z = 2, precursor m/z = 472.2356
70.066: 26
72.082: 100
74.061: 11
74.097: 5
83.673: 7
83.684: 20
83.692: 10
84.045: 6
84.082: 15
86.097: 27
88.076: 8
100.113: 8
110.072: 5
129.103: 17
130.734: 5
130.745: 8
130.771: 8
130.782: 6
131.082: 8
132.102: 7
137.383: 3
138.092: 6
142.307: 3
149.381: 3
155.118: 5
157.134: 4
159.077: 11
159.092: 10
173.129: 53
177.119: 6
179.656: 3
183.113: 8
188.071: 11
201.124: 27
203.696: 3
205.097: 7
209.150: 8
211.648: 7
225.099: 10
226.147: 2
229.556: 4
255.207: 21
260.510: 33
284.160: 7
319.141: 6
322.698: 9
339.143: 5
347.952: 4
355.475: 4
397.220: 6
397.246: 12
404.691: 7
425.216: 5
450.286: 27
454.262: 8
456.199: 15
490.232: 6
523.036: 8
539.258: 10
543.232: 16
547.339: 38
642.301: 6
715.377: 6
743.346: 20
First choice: VTTVSHNW
Probability correct: 99%
Mods: none
Formula: C42H62N12O13
Monoisotopic mass: 942.4559 Da
Mass error: +0.8 ppm
Matched intensity: 39%
Bonds covered: 6 of 7
Source protein: E3 ubiquitin-protein ligase RNF182 (RNF182, Q8N6D2)
Residues: 161-168
Species: Homo sapiens
Measured neutral mass: 942.457 Da
Assigned peaks:
70.066: 26 <none>
72.082: 100 <V immonium>
74.061: 11 <T immonium>
74.097: 5 <none>
83.673: 7 <none>
83.684: 20 <none>
83.692: 10 <none>
84.045: 6 <none>
84.082: 15 <none>
86.097: 27 <none>
88.076: 8 <none>
100.113: 8 <none>
110.072: 5 <H immonium>
129.103: 17 <none>
130.734: 5 <none>
130.745: 8 <none>
130.771: 8 <none>
130.782: 6 <none>
131.082: 8 <none>
132.102: 7 <none>
137.383: 3 <none>
138.092: 6 <none>
142.307: 3 <none>
149.381: 3 <none>
155.118: 5 <none>
157.134: 4 <none>
159.077: 11 <none>
159.092: 10 <W immonium>
173.129: 53 <a2>
177.119: 6 <none>
179.656: 3 <none>
183.113: 8 <b2-H2O>
188.071: 11 <none>
201.124: 27 <b2>
203.696: 3 <none>
205.097: 7 <y1>
209.150: 8 <none>
211.648: 7 <none>
225.099: 10 <none>
226.147: 2 <none>
229.556: 4 <none>
255.207: 21 <none>
260.510: 33 <none>
284.160: 7 <b3-H2O>
319.141: 6 <y2>
322.698: 9 <none>
339.143: 5 <internal SHN>
347.952: 4 <none>
355.475: 4 <none>
397.220: 6 <none>
397.246: 12 <none>
404.691: 7 <none>
425.216: 5 <internal TVSH>
450.286: 27 <none>
454.262: 8 <none>
456.199: 15 <y3>
490.232: 6 <none>
523.036: 8 <none>
539.258: 10 <none>
543.232: 16 <y4>
547.339: 38 <none>
642.301: 6 <y5>
715.377: 6 <none>
743.346: 20 <y6>

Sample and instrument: The sample is from Homo sapiens. Sample conditions: material: leukemic blasts; clinical group: acute myeloid leukemia; extract: MHC class I peptides. No digest: the peptides were measured without adding a protease. The mass spectrometer used for acquisition was Q Exactive HF.